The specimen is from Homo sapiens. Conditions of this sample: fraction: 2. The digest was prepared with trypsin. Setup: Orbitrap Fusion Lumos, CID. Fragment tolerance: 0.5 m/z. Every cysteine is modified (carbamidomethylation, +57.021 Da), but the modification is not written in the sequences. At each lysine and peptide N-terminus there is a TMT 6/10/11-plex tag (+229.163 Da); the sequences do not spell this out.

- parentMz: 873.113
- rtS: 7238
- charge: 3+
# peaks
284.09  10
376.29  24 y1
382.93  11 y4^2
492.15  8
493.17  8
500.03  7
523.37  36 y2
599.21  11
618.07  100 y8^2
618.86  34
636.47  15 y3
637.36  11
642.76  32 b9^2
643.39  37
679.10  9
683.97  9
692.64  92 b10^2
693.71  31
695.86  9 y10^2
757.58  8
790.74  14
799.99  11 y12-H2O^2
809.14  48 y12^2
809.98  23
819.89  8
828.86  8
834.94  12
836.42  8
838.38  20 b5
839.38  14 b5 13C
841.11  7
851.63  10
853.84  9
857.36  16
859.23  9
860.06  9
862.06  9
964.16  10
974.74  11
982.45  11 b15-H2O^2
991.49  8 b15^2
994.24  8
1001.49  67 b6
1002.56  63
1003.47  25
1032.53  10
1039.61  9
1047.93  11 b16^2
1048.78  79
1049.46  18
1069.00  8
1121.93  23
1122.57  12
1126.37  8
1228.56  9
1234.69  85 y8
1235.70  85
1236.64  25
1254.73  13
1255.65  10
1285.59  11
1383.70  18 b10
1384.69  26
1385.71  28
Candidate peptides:
- NSLMYYPEGVPDEEQLFK (0.90)
Mods: only the fixed ones; Chemical formula: C114[13C]8H183N23[15N]2O36S; Monoisotopic mass: 2616.3187 Da; Cleavages seen: 9 of 17; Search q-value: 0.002; Organism: Homo sapiens; Neutral mass: 2616.317 Da